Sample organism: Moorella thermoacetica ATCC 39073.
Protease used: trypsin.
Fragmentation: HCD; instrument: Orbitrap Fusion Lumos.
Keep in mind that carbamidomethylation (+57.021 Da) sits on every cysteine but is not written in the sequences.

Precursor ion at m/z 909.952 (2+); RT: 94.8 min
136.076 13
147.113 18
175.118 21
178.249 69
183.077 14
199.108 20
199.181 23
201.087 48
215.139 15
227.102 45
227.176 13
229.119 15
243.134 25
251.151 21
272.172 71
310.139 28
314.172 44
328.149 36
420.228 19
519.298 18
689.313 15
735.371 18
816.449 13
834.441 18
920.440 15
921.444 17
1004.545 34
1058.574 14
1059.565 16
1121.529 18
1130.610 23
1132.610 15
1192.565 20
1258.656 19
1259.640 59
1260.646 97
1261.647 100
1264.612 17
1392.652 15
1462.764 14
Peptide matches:
1. LDPETMQGLVTDVCLK 0.90
Mods: only the fixed ones; Calculated monoisotopic mass: 1817.8903 Da; Intensity explained: 14%; Backbone bonds with an ion: 8 of 15; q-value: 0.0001
Peak assignments: 147.11 (y(1)), 229.12 (b(2)), 420.23 (y(3)), 519.30 (y(4)), 735.37 (y(6)), 834.44 (y(7)), 1004.55 (y(9)), 1132.61 (y(10))